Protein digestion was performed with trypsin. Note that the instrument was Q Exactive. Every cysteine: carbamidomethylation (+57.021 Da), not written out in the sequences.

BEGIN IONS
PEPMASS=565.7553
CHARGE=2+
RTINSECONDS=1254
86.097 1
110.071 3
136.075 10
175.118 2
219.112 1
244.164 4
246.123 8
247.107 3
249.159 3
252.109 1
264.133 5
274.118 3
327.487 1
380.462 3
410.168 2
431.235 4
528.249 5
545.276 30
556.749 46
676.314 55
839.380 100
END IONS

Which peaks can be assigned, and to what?
175.118: y1+; 431.235: y3+; 545.276: y4+; 676.314: y5+; 839.380: y6+; 528.249: y4-NH3+; 274.118: b2-H2O+; 264.133: a2+; 556.749: prec-H2O++; 136.075: imm. Y

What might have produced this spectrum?
  QYYMNQQR 99%

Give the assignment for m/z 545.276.
The peak at m/z 545.276 comes from y4+, that is, the last 4 residues (NQQR), charge 1+.

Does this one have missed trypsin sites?
None.

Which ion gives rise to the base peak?
The peak at m/z 839.380 comes from y6+, that is, the last 6 residues (YMNQQR), charge 1+.

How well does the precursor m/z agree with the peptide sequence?
-1.3 ppm, based on a calculated m/z of 565.7560.